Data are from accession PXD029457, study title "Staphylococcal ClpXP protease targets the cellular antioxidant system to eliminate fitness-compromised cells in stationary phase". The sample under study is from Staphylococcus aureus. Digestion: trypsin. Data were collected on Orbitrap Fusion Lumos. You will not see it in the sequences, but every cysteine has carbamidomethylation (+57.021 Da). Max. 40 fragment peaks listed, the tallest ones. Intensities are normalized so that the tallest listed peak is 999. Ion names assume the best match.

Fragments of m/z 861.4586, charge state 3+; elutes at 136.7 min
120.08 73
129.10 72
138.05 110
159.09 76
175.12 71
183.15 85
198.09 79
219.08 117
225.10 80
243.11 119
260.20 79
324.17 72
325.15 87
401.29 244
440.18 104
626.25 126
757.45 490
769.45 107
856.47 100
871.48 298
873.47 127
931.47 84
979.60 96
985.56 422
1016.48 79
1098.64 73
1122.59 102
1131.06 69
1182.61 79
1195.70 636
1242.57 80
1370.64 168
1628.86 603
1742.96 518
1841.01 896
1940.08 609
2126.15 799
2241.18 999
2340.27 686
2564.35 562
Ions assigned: {"175.12": "y1+ +R", "401.29": "y3+ +IL", "757.45": "y7+", "985.56": "y9+ +ID", "1098.64": "y10+ +L", "1195.70": "y11+ +P", "1628.86": "y15+", "871.48": "y16++ +I", "1841.01": "y17+ +V", "1940.08": "y18+ +V", "2126.15": "y19+ +W", "2241.18": "y20+ +D", "2340.27": "y21+ +V", "243.11": "b2+ +QN", "225.10": "b2-H2O+", "324.17": "b3-H2O+", "325.15": "b3-NH3+", "440.18": "b4-NH3+", "626.25": "b5-NH3+", "1242.57": "b11-NH3+", "1370.64": "b12-NH3+", "159.09": "immonium W"}
First choice: QNVDWVVIGPEQPLIDGLADILR + a sodium ion in place of a proton (+21.982 Da) (site open) (confidence 0.90)
From protein: Phosphoribosylamine--glycine ligase (purD, P65895)
Location: 62-84
Organism: Staphylococcus aureus
Neutral mass: 2581.354 Da